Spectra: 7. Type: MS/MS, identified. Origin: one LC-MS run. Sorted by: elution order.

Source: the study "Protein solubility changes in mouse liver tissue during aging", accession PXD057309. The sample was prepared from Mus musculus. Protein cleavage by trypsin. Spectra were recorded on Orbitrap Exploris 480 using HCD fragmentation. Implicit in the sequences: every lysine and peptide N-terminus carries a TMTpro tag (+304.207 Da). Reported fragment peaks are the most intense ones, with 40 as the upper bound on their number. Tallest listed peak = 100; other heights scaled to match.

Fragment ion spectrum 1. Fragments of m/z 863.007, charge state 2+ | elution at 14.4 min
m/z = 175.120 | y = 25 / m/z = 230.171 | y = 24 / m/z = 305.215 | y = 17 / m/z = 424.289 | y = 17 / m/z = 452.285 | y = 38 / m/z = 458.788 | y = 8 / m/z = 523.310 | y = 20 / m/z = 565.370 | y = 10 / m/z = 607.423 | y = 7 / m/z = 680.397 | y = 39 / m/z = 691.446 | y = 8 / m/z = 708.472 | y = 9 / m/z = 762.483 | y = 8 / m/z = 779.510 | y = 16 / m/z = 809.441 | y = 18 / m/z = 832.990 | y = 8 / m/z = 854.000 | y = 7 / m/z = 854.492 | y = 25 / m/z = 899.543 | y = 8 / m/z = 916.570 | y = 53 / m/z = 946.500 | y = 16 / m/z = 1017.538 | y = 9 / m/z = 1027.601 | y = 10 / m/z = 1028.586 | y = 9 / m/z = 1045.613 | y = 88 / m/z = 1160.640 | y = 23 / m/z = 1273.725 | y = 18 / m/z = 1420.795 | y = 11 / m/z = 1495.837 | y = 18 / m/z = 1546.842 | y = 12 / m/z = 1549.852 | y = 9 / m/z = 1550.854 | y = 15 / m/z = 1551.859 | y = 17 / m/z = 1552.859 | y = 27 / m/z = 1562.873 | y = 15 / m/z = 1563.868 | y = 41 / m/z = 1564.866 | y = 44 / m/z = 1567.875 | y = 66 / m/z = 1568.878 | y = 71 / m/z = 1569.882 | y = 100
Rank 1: FIDEHATKR 99%
PTMs: only the fixed ones
Cleavages seen: 8 of 8
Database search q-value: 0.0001
Species: Mus musculus
Neutral mass: 1723.999 Da
Identified fragments:
m/z = 175.120 | y = 25 | ion = y1 / m/z = 230.171 | y = 24 | ion = n/a / m/z = 305.215 | y = 17 | ion = tag ion / m/z = 424.289 | y = 17 | ion = a1 / m/z = 452.285 | y = 38 | ion = b1 / m/z = 458.788 | y = 8 | ion = y5++ / m/z = 523.310 | y = 20 | ion = y6++ / m/z = 565.370 | y = 10 | ion = b2 / m/z = 607.423 | y = 7 | ion = y2 / m/z = 680.397 | y = 39 | ion = b3 / m/z = 691.446 | y = 8 | ion = y3-NH3 / m/z = 708.472 | y = 9 | ion = y3 / m/z = 762.483 | y = 8 | ion = y4-NH3 / m/z = 779.510 | y = 16 | ion = y4 / m/z = 809.441 | y = 18 | ion = b4 / m/z = 832.990 | y = 8 | ion = n/a / m/z = 854.000 | y = 7 | ion = precursor-H2O++ / m/z = 854.492 | y = 25 | ion = precursor-NH3++ / m/z = 899.543 | y = 8 | ion = y5-NH3 / m/z = 916.570 | y = 53 | ion = y5 / m/z = 946.500 | y = 16 | ion = b5 / m/z = 1017.538 | y = 9 | ion = b6 / m/z = 1027.601 | y = 10 | ion = y6-H2O / m/z = 1028.586 | y = 9 | ion = y6-NH3 / m/z = 1045.613 | y = 88 | ion = y6 / m/z = 1160.640 | y = 23 | ion = y7 / m/z = 1273.725 | y = 18 | ion = y8 / m/z = 1420.795 | y = 11 | ion = n/a / m/z = 1495.837 | y = 18 | ion = n/a / m/z = 1546.842 | y = 12 | ion = n/a / m/z = 1549.852 | y = 9 | ion = n/a / m/z = 1550.854 | y = 15 | ion = n/a / m/z = 1551.859 | y = 17 | ion = n/a / m/z = 1552.859 | y = 27 | ion = n/a / m/z = 1562.873 | y = 15 | ion = n/a / m/z = 1563.868 | y = 41 | ion = n/a / m/z = 1564.866 | y = 44 | ion = n/a / m/z = 1567.875 | y = 66 | ion = n/a / m/z = 1568.878 | y = 71 | ion = n/a / m/z = 1569.882 | y = 100 | ion = n/a

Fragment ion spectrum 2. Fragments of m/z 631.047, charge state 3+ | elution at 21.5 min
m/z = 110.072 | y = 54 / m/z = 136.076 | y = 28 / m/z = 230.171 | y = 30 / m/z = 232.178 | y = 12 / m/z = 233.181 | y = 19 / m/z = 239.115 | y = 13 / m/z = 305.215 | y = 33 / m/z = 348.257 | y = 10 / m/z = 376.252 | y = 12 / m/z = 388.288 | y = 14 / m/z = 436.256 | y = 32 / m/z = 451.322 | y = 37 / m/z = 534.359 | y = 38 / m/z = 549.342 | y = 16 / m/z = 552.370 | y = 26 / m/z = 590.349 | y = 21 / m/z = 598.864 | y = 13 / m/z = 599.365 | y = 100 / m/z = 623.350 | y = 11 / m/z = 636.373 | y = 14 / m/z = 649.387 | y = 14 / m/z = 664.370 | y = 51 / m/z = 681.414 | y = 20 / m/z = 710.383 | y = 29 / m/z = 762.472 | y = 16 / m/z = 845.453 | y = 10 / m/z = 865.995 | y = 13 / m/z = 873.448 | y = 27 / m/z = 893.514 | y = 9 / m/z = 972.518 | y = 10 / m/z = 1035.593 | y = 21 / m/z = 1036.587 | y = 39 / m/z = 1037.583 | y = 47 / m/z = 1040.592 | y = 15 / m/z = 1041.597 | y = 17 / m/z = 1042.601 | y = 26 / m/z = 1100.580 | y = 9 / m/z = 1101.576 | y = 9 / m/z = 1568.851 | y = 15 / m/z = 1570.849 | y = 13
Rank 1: AVDMASEKK 90%
PTMs: only the fixed ones
Cleavages seen: 3 of 8
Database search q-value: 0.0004
Species: Mus musculus
Neutral mass: 1890.119 Da
Identified fragments:
m/z = 110.072 | y = 54 | ion = n/a / m/z = 136.076 | y = 28 | ion = n/a / m/z = 230.171 | y = 30 | ion = n/a / m/z = 232.178 | y = 12 | ion = n/a / m/z = 233.181 | y = 19 | ion = n/a / m/z = 239.115 | y = 13 | ion = n/a / m/z = 305.215 | y = 33 | ion = tag ion / m/z = 348.257 | y = 10 | ion = a1 / m/z = 376.252 | y = 12 | ion = b1 / m/z = 388.288 | y = 14 | ion = n/a / m/z = 436.256 | y = 32 | ion = n/a / m/z = 451.322 | y = 37 | ion = y1 / m/z = 534.359 | y = 38 | ion = n/a / m/z = 549.342 | y = 16 | ion = n/a / m/z = 552.370 | y = 26 | ion = n/a / m/z = 590.349 | y = 21 | ion = b3 / m/z = 598.864 | y = 13 | ion = n/a / m/z = 599.365 | y = 100 | ion = n/a / m/z = 623.350 | y = 11 | ion = n/a / m/z = 636.373 | y = 14 | ion = n/a / m/z = 649.387 | y = 14 | ion = n/a / m/z = 664.370 | y = 51 | ion = n/a / m/z = 681.414 | y = 20 | ion = n/a / m/z = 710.383 | y = 29 | ion = n/a / m/z = 762.472 | y = 16 | ion = n/a / m/z = 845.453 | y = 10 | ion = n/a / m/z = 865.995 | y = 13 | ion = n/a / m/z = 873.448 | y = 27 | ion = n/a / m/z = 893.514 | y = 9 | ion = n/a / m/z = 972.518 | y = 10 | ion = n/a / m/z = 1035.593 | y = 21 | ion = n/a / m/z = 1036.587 | y = 39 | ion = n/a / m/z = 1037.583 | y = 47 | ion = n/a / m/z = 1040.592 | y = 15 | ion = n/a / m/z = 1041.597 | y = 17 | ion = n/a / m/z = 1042.601 | y = 26 | ion = n/a / m/z = 1100.580 | y = 9 | ion = n/a / m/z = 1101.576 | y = 9 | ion = n/a / m/z = 1568.851 | y = 15 | ion = n/a / m/z = 1570.849 | y = 13 | ion = n/a
Probably co-isolated: NFGSYVTHETK [z=3] - 552.370 [y2] | 623.350 [b3] | 681.414 [y3] | 710.383 [b4] | 873.448 [b5]

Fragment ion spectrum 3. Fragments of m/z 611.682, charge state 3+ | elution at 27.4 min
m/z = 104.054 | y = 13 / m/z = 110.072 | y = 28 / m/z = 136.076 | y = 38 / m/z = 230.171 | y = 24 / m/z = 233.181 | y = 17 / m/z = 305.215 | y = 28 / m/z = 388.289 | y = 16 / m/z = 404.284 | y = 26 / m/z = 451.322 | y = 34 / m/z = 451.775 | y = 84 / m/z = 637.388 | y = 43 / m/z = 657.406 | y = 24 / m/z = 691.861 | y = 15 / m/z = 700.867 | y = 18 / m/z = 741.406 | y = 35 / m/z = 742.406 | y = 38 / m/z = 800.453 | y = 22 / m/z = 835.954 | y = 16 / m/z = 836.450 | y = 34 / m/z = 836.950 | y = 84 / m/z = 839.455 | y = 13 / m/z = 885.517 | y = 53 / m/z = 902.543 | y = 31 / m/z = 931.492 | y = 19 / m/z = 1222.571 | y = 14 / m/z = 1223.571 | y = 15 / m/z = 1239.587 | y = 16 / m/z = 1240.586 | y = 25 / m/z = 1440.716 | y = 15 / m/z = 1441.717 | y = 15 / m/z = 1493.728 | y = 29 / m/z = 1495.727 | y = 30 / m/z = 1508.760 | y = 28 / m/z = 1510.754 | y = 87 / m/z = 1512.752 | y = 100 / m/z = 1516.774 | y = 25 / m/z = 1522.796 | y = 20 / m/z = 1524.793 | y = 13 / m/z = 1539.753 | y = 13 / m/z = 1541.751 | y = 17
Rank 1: VNRLDMYGEK 99%
PTMs: only the fixed ones
Cleavages seen: 5 of 9
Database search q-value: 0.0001
Neutral mass: 1832.024 Da
Identified fragments:
m/z = 104.054 | y = 13 | ion = imm. M / m/z = 110.072 | y = 28 | ion = n/a / m/z = 136.076 | y = 38 | ion = imm. Y / m/z = 230.171 | y = 24 | ion = n/a / m/z = 233.181 | y = 17 | ion = n/a / m/z = 305.215 | y = 28 | ion = tag ion / m/z = 388.289 | y = 16 | ion = n/a / m/z = 404.284 | y = 26 | ion = b1 / m/z = 451.322 | y = 34 | ion = y1 / m/z = 451.775 | y = 84 | ion = b5++ / m/z = 637.388 | y = 43 | ion = y3 / m/z = 657.406 | y = 24 | ion = b3-NH3 / m/z = 691.861 | y = 15 | ion = b9++ / m/z = 700.867 | y = 18 | ion = n/a / m/z = 741.406 | y = 35 | ion = n/a / m/z = 742.406 | y = 38 | ion = n/a / m/z = 800.453 | y = 22 | ion = y4 / m/z = 835.954 | y = 16 | ion = n/a / m/z = 836.450 | y = 34 | ion = n/a / m/z = 836.950 | y = 84 | ion = n/a / m/z = 839.455 | y = 13 | ion = n/a / m/z = 885.517 | y = 53 | ion = b5-NH3 / m/z = 902.543 | y = 31 | ion = b5 / m/z = 931.492 | y = 19 | ion = y5 / m/z = 1222.571 | y = 14 | ion = n/a / m/z = 1223.571 | y = 15 | ion = n/a / m/z = 1239.587 | y = 16 | ion = n/a / m/z = 1240.586 | y = 25 | ion = n/a / m/z = 1440.716 | y = 15 | ion = n/a / m/z = 1441.717 | y = 15 | ion = n/a / m/z = 1493.728 | y = 29 | ion = n/a / m/z = 1495.727 | y = 30 | ion = n/a / m/z = 1508.760 | y = 28 | ion = n/a / m/z = 1510.754 | y = 87 | ion = n/a / m/z = 1512.752 | y = 100 | ion = n/a / m/z = 1516.774 | y = 25 | ion = n/a / m/z = 1522.796 | y = 20 | ion = n/a / m/z = 1524.793 | y = 13 | ion = n/a / m/z = 1539.753 | y = 13 | ion = n/a / m/z = 1541.751 | y = 17 | ion = n/a

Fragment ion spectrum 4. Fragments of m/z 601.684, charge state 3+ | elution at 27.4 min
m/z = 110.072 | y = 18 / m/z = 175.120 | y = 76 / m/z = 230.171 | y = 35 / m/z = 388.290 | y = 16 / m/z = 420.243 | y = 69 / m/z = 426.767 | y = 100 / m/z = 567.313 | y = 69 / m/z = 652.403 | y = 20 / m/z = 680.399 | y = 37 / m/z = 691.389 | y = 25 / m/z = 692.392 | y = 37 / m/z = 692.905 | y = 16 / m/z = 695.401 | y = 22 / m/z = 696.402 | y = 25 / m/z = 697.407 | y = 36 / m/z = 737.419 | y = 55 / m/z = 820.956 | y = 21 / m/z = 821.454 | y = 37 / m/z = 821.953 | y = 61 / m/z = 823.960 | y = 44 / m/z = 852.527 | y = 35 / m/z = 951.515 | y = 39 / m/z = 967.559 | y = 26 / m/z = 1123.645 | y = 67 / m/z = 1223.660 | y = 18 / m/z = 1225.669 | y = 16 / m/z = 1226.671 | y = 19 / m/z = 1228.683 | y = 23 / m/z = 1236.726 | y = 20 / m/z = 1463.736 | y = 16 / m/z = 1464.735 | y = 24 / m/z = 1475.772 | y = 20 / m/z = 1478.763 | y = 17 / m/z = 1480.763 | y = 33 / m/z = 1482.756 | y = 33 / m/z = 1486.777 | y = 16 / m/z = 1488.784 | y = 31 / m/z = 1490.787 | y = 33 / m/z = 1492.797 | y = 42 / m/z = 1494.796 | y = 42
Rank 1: DFIGVDSTGKR 99%
PTMs: only the fixed ones
Cleavages seen: 7 of 10
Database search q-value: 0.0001
Species: Mus musculus
Neutral mass: 1802.030 Da
Identified fragments:
m/z = 110.072 | y = 18 | ion = n/a / m/z = 175.120 | y = 76 | ion = y1 / m/z = 230.171 | y = 35 | ion = n/a / m/z = 388.290 | y = 16 | ion = n/a / m/z = 420.243 | y = 69 | ion = b1 / m/z = 426.767 | y = 100 | ion = y5++ / m/z = 567.313 | y = 69 | ion = b2 / m/z = 652.403 | y = 20 | ion = a3 / m/z = 680.399 | y = 37 | ion = b3 / m/z = 691.389 | y = 25 | ion = n/a / m/z = 692.392 | y = 37 | ion = n/a / m/z = 692.905 | y = 16 | ion = n/a / m/z = 695.401 | y = 22 | ion = n/a / m/z = 696.402 | y = 25 | ion = n/a / m/z = 697.407 | y = 36 | ion = n/a / m/z = 737.419 | y = 55 | ion = b4 / m/z = 820.956 | y = 21 | ion = n/a / m/z = 821.454 | y = 37 | ion = n/a / m/z = 821.953 | y = 61 | ion = n/a / m/z = 823.960 | y = 44 | ion = n/a / m/z = 852.527 | y = 35 | ion = y5 / m/z = 951.515 | y = 39 | ion = b6 / m/z = 967.559 | y = 26 | ion = y6 / m/z = 1123.645 | y = 67 | ion = y8 / m/z = 1223.660 | y = 18 | ion = n/a / m/z = 1225.669 | y = 16 | ion = n/a / m/z = 1226.671 | y = 19 | ion = n/a / m/z = 1228.683 | y = 23 | ion = n/a / m/z = 1236.726 | y = 20 | ion = y9 / m/z = 1463.736 | y = 16 | ion = n/a / m/z = 1464.735 | y = 24 | ion = n/a / m/z = 1475.772 | y = 20 | ion = n/a / m/z = 1478.763 | y = 17 | ion = n/a / m/z = 1480.763 | y = 33 | ion = n/a / m/z = 1482.756 | y = 33 | ion = n/a / m/z = 1486.777 | y = 16 | ion = n/a / m/z = 1488.784 | y = 31 | ion = n/a / m/z = 1490.787 | y = 33 | ion = n/a / m/z = 1492.797 | y = 42 | ion = n/a / m/z = 1494.796 | y = 42 | ion = n/a

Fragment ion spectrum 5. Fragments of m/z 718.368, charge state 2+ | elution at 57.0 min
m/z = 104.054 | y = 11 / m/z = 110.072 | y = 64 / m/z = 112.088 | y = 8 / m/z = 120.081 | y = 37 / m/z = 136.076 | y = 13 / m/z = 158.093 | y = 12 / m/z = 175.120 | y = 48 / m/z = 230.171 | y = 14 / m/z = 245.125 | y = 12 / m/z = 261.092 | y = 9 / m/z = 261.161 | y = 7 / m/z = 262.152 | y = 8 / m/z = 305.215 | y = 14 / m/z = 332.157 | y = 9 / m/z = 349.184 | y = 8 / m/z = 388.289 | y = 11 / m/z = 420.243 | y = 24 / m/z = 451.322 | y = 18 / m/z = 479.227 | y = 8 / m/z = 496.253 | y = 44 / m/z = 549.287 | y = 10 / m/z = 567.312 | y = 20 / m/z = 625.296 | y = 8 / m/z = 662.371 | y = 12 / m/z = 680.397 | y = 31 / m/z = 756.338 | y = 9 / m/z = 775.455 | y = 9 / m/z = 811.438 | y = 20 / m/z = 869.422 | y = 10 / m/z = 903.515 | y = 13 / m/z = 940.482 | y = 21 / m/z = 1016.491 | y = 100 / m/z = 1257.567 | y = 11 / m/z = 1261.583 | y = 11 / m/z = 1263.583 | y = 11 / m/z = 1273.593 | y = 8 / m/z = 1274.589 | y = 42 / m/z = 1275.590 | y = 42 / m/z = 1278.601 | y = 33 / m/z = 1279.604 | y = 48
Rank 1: DFLMEFSSR 99%
PTMs: only the fixed ones
Cleavages seen: 8 of 8
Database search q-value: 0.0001
Neutral mass: 1434.721 Da
Identified fragments:
m/z = 104.054 | y = 11 | ion = imm. M / m/z = 110.072 | y = 64 | ion = n/a / m/z = 112.088 | y = 8 | ion = imm. R-NH3 / m/z = 120.081 | y = 37 | ion = imm. F / m/z = 136.076 | y = 13 | ion = n/a / m/z = 158.093 | y = 12 | ion = y1-NH3 / m/z = 175.120 | y = 48 | ion = y1 / m/z = 230.171 | y = 14 | ion = n/a / m/z = 245.125 | y = 12 | ion = y2-NH3 / m/z = 261.092 | y = 9 | ion = int ME / m/z = 261.161 | y = 7 | ion = int FL / m/z = 262.152 | y = 8 | ion = y2 / m/z = 305.215 | y = 14 | ion = tag ion / m/z = 332.157 | y = 9 | ion = y3-NH3 / m/z = 349.184 | y = 8 | ion = y3 / m/z = 388.289 | y = 11 | ion = n/a / m/z = 420.243 | y = 24 | ion = b1 / m/z = 451.322 | y = 18 | ion = n/a / m/z = 479.227 | y = 8 | ion = y4-NH3 / m/z = 496.253 | y = 44 | ion = y4 / m/z = 549.287 | y = 10 | ion = n/a / m/z = 567.312 | y = 20 | ion = b2 / m/z = 625.296 | y = 8 | ion = y5 / m/z = 662.371 | y = 12 | ion = n/a / m/z = 680.397 | y = 31 | ion = b3 / m/z = 756.338 | y = 9 | ion = y6 / m/z = 775.455 | y = 9 | ion = n/a / m/z = 811.438 | y = 20 | ion = b4 / m/z = 869.422 | y = 10 | ion = y7 / m/z = 903.515 | y = 13 | ion = n/a / m/z = 940.482 | y = 21 | ion = b5 / m/z = 1016.491 | y = 100 | ion = y8 / m/z = 1257.567 | y = 11 | ion = n/a / m/z = 1261.583 | y = 11 | ion = n/a / m/z = 1263.583 | y = 11 | ion = n/a / m/z = 1273.593 | y = 8 | ion = n/a / m/z = 1274.589 | y = 42 | ion = n/a / m/z = 1275.590 | y = 42 | ion = n/a / m/z = 1278.601 | y = 33 | ion = n/a / m/z = 1279.604 | y = 48 | ion = n/a

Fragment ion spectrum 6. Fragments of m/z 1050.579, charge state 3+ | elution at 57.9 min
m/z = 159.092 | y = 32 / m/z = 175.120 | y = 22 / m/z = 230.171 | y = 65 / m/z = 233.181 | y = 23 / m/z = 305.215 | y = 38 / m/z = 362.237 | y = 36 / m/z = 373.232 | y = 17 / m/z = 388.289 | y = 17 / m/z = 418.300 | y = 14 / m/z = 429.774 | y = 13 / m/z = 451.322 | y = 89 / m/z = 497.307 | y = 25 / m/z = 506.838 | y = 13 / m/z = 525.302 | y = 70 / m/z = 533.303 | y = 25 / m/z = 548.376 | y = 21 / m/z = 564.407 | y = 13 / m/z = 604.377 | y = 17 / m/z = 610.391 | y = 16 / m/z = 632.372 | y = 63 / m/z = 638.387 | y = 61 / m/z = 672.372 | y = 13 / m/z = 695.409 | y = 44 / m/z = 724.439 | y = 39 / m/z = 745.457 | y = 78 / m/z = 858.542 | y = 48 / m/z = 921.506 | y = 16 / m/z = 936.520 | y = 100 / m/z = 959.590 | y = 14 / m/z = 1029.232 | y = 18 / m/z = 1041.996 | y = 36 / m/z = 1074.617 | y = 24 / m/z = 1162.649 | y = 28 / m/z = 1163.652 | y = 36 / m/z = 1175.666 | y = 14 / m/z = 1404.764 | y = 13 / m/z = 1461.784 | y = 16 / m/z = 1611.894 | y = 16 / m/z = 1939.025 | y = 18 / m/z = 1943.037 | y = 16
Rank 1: GGNVLITDTWISM(ox)GQEDEKK 98%
PTMs: oxidation on M13
Cleavages seen: 10 of 19
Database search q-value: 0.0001
Species: Mus musculus
Neutral mass: 3148.715 Da
Identified fragments:
m/z = 159.092 | y = 32 | ion = imm. W / m/z = 175.120 | y = 22 | ion = n/a / m/z = 230.171 | y = 65 | ion = n/a / m/z = 233.181 | y = 23 | ion = n/a / m/z = 305.215 | y = 38 | ion = tag ion / m/z = 362.237 | y = 36 | ion = b1 / m/z = 373.232 | y = 17 | ion = n/a / m/z = 388.289 | y = 17 | ion = n/a / m/z = 418.300 | y = 14 | ion = n/a / m/z = 429.774 | y = 13 | ion = n/a / m/z = 451.322 | y = 89 | ion = y1 / m/z = 497.307 | y = 25 | ion = n/a / m/z = 506.838 | y = 13 | ion = y3++ / m/z = 525.302 | y = 70 | ion = n/a / m/z = 533.303 | y = 25 | ion = b3 / m/z = 548.376 | y = 21 | ion = n/a / m/z = 564.407 | y = 13 | ion = n/a / m/z = 604.377 | y = 17 | ion = a4 / m/z = 610.391 | y = 16 | ion = n/a / m/z = 632.372 | y = 63 | ion = b4 / m/z = 638.387 | y = 61 | ion = n/a / m/z = 672.372 | y = 13 | ion = n/a / m/z = 695.409 | y = 44 | ion = n/a / m/z = 724.439 | y = 39 | ion = n/a / m/z = 745.457 | y = 78 | ion = b5 / m/z = 858.542 | y = 48 | ion = b6 / m/z = 921.506 | y = 16 | ion = n/a / m/z = 936.520 | y = 100 | ion = n/a / m/z = 959.590 | y = 14 | ion = b7 / m/z = 1029.232 | y = 18 | ion = n/a / m/z = 1041.996 | y = 36 | ion = n/a / m/z = 1074.617 | y = 24 | ion = b8 / m/z = 1162.649 | y = 28 | ion = n/a / m/z = 1163.652 | y = 36 | ion = n/a / m/z = 1175.666 | y = 14 | ion = b9 / m/z = 1404.764 | y = 13 | ion = n/a / m/z = 1461.784 | y = 16 | ion = n/a / m/z = 1611.894 | y = 16 | ion = y9-CH4SO / m/z = 1939.025 | y = 18 | ion = n/a / m/z = 1943.037 | y = 16 | ion = n/a

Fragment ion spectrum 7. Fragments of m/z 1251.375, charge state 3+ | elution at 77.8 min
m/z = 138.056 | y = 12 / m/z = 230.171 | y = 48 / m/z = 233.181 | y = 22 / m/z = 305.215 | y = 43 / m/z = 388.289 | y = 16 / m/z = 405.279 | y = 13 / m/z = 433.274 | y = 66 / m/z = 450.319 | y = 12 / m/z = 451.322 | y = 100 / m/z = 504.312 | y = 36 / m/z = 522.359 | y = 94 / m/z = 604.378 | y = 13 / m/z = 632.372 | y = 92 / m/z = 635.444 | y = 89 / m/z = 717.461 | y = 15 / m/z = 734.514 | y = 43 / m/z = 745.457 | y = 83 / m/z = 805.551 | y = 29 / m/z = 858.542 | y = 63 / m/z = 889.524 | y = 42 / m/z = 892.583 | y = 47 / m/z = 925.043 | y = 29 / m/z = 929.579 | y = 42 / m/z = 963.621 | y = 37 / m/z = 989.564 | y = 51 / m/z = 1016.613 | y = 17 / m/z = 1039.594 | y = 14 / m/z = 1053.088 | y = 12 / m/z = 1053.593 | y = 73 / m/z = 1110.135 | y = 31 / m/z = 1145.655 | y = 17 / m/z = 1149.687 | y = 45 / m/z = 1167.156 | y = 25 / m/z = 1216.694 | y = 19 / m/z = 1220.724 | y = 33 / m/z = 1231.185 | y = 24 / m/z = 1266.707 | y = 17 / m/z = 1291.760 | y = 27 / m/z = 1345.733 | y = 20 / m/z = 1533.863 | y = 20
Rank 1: QAQILASEAEKAEQINQAAGEASAVLAK 99%
PTMs: only the fixed ones
Cleavages seen: 26 of 27
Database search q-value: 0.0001
Species: Mus musculus
Neutral mass: 3751.103 Da
Identified fragments:
m/z = 138.056 | y = 12 | ion = n/a / m/z = 230.171 | y = 48 | ion = n/a / m/z = 233.181 | y = 22 | ion = n/a / m/z = 305.215 | y = 43 | ion = tag ion / m/z = 388.289 | y = 16 | ion = n/a / m/z = 405.279 | y = 13 | ion = a1 / m/z = 433.274 | y = 66 | ion = b1 / m/z = 450.319 | y = 12 | ion = n/a / m/z = 451.322 | y = 100 | ion = y1 / m/z = 504.312 | y = 36 | ion = b2 / m/z = 522.359 | y = 94 | ion = y2 / m/z = 604.378 | y = 13 | ion = a3 / m/z = 632.372 | y = 92 | ion = b3 / m/z = 635.444 | y = 89 | ion = y3 / m/z = 717.461 | y = 15 | ion = a4 / m/z = 734.514 | y = 43 | ion = y4 / m/z = 745.457 | y = 83 | ion = b4 / m/z = 805.551 | y = 29 | ion = y5 / m/z = 858.542 | y = 63 | ion = b5 / m/z = 889.524 | y = 42 | ion = b11++ / m/z = 892.583 | y = 47 | ion = y6 / m/z = 925.043 | y = 29 | ion = b12++ / m/z = 929.579 | y = 42 | ion = b6 / m/z = 963.621 | y = 37 | ion = y7 / m/z = 989.564 | y = 51 | ion = b13++ / m/z = 1016.613 | y = 17 | ion = b7 / m/z = 1039.594 | y = 14 | ion = n/a / m/z = 1053.088 | y = 12 | ion = n/a / m/z = 1053.593 | y = 73 | ion = b14++ / m/z = 1110.135 | y = 31 | ion = b15++ / m/z = 1145.655 | y = 17 | ion = b8 / m/z = 1149.687 | y = 45 | ion = y9 / m/z = 1167.156 | y = 25 | ion = b16++ / m/z = 1216.694 | y = 19 | ion = b9 / m/z = 1220.724 | y = 33 | ion = y10 / m/z = 1231.185 | y = 24 | ion = b17++ / m/z = 1266.707 | y = 17 | ion = b18++ / m/z = 1291.760 | y = 27 | ion = y11 / m/z = 1345.733 | y = 20 | ion = b10 / m/z = 1533.863 | y = 20 | ion = y13